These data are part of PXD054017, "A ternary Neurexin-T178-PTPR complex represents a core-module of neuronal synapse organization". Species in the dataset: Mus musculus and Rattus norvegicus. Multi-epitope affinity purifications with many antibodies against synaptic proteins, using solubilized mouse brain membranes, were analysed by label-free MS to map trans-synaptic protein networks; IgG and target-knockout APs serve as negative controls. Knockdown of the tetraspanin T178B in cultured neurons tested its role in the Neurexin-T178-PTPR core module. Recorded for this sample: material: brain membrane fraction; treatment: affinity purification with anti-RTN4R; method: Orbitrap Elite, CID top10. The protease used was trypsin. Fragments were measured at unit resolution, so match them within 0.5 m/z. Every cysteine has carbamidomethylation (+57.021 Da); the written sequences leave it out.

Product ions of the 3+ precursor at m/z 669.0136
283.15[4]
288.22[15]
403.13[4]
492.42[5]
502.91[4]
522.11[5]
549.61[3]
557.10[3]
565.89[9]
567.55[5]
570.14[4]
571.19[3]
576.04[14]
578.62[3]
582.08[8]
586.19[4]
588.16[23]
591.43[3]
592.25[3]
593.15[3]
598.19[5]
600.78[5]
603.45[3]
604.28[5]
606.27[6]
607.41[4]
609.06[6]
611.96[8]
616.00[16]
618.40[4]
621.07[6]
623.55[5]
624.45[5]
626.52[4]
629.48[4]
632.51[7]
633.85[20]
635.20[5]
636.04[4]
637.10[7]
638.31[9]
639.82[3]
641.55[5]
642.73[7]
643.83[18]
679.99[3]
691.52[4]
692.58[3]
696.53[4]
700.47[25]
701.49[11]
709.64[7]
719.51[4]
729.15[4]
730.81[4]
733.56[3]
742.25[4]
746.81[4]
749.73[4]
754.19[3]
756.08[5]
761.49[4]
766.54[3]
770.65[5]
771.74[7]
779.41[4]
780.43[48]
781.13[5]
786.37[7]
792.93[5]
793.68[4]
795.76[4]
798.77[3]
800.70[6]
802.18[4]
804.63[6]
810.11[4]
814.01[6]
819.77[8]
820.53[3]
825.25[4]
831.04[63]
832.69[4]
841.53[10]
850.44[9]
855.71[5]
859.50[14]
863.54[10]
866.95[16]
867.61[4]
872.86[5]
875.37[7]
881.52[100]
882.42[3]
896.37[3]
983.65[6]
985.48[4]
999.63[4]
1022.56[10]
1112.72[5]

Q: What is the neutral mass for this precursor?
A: 2004.019 Da, obtained as 3 × (m/z − 1.00728).

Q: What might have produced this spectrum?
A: SGVTTCLRFPGQLNADLR
Certainty: firm

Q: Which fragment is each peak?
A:
| m/z | ion |
|---|---|
| 288.22 | y2 |
| 565.89 | y10 2+ |
| 606.27 | b6 |
| 643.83 | y11 2+ or b12-H2O 2+ |
| 700.47 | y12 2+ or b13-H2O 2+ |
| 780.43 | y13 2+ |
| 831.04 | y14 2+ |
| 850.44 | b16-H2O 2+ |
| 859.50 | b16 2+ |
| 875.37 | b8 |
| 881.52 | y15 2+ |
| 983.65 | y9 |
| 1022.56 | b9 |

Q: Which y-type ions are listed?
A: y2, y9, y10, y13, y14 and y15.

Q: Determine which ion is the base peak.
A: mz=881.52; ion=y15 2+; description=the last 15 residues (TTCLRFPGQLNADLR), charge 2+

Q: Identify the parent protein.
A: Tubulin beta-4A chain (Tubb4a, Q9D6F9, Mus musculus), residues 234 to 251; the same sequence is also encoded elsewhere (other genes: 10).

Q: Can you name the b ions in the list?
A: b6, b8, b9 and b16.